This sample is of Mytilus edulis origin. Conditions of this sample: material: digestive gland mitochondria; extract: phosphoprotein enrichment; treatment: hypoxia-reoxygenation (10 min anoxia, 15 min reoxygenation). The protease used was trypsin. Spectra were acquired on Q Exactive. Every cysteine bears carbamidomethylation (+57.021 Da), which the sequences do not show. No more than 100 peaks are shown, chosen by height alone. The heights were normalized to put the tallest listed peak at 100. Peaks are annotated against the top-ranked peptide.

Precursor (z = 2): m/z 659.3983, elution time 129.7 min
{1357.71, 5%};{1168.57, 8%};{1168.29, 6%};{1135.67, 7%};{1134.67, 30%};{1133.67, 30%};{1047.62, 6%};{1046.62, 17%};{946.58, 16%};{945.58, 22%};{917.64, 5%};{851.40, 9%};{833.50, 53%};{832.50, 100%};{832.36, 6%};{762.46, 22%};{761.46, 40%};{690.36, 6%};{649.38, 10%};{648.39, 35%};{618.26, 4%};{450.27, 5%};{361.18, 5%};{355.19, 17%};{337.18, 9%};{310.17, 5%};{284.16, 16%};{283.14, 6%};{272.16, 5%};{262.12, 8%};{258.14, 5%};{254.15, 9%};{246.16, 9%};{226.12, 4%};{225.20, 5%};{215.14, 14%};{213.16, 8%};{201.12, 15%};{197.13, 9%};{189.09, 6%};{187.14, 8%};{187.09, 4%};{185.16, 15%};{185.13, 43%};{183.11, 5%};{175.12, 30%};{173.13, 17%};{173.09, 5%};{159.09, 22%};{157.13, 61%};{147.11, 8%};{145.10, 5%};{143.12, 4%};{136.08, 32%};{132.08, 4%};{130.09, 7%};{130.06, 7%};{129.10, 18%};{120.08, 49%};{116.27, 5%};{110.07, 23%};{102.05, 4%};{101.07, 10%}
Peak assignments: [(175.12, "y1 +R"), (648.39, "y5"), (761.46, "y6 +L"), (832.50, "y7 +A"), (945.58, "y8 +L"), (1046.62, "y9 +T"), (1133.67, "y10 +S"), (185.13, "b2 +AL"), (272.16, "b3 +S"), (254.15, "b3-H2O"), (355.19, "b4-H2O"), (157.13, "a2"), (173.13, "internal LS-CO"), (183.11, "internal LS-H2O"), (185.16, "internal VL-CO"), (187.14, "internal TL-CO"), (189.09, "internal ST"), (197.13, "internal TL-H2O"), (201.12, "internal LS"), (213.16, "internal VL"), (215.14, "internal TL"), (262.12, "internal FN"), (361.18, "internal FNV"), (120.08, "imm. F"), (762.46, "y6 M+1"), (833.50, "y7 M+1"), (946.58, "y8 M+1"), (1047.62, "y9 M+1"), (1134.67, "y10 M+1"), (1135.67, "y10 M+2")]
Proposed sequence: ALSTLALFNVLR, 99%
Molecular formula: C61H104N16O16 | Share of listed intensity explained: 72% | Bond coverage: 7 of 11 | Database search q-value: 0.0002 | Protein's organism: Mytilus edulis | Residues the ladder does not order: A1-L2, F8-L11